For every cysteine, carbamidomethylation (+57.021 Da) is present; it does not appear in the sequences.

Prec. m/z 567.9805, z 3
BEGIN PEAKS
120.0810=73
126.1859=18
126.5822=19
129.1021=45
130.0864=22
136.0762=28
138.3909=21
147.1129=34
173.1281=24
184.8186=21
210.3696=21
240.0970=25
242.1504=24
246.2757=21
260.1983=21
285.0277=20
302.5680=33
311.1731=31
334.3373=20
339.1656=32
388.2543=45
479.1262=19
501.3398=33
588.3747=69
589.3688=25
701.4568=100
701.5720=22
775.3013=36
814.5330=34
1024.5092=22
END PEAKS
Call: EQVESSDLILSIGAIK
Match confidence: very high, 99%
Modifications: none
Elemental formula: C74H128N18O27
Calculated mass: 1700.9196 Da
Share of listed intensity explained: 54%
Cleavages seen: 8 of 15
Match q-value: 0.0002
Source protein: Pyruvate decarboxylase (ASPBRDRAFT_116396, A0A1L9UWP5)
Precursor neutral mass: 1700.920 Da
Assignments: 701.46 -> y7, 588.37 -> y6, 129.10 -> y1-H2O, 388.25 -> y4, 775.30 -> b7, 814.53 -> y8, 147.11 -> y1, 501.34 -> y5, 339.17 -> b3-H2O, 240.10 -> b2-H2O, 242.15 -> internal-IGA, 130.09 -> y1-NH3, 260.20 -> y2

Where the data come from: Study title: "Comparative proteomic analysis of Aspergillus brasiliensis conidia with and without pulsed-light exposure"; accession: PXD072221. Biological source: Aspergillus brasiliensis CBS 101740. Recorded for this sample: strain: CBS 101740; material: conidia; treatment: untreated control; dose: 0 J/cm2. Proteolytic enzyme: trypsin. The spectra were recorded on Q Exactive HF.